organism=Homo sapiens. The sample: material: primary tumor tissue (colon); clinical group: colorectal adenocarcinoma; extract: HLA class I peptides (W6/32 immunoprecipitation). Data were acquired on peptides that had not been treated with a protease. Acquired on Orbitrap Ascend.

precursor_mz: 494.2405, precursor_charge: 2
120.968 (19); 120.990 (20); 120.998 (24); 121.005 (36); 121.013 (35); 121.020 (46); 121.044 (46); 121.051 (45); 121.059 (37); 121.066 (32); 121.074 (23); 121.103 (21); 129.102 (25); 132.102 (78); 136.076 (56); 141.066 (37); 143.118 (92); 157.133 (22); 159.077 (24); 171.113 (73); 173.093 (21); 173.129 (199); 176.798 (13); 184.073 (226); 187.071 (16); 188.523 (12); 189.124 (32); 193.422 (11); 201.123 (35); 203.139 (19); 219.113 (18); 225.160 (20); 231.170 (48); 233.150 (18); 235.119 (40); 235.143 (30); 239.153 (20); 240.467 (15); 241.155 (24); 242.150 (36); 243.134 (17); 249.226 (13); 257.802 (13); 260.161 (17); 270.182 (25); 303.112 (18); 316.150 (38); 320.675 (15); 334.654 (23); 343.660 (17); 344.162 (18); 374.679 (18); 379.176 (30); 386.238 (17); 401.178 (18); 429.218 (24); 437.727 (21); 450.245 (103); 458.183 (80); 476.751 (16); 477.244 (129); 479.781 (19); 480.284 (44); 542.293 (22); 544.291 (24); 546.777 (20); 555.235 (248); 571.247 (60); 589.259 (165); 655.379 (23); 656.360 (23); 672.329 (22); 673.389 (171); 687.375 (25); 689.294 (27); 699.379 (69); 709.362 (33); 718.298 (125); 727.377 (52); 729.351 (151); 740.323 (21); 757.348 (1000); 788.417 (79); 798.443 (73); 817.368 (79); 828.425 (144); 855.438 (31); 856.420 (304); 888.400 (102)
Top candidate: VAVYPHNGM (confidence 99%)
Formula: C44H66N12O12S
Calculated mass: 986.4644 Da
Bonds covered: 5 of 8
Protein match: Sodium/potassium-transporting ATPase subunit beta-3 (ATP1B3, P54709)
Protein positions: 201-209
Order taken from the database: H6-M9
Annotated peaks: imm Y = 136.076, a2+ = 143.118, b2+ = 171.113, b3+ = 270.182, y3-H2O+ = 303.112, y4+ = 458.183, y5+ = 555.235, y6+ = 718.298, y7+ = 817.368, y8+ = 888.400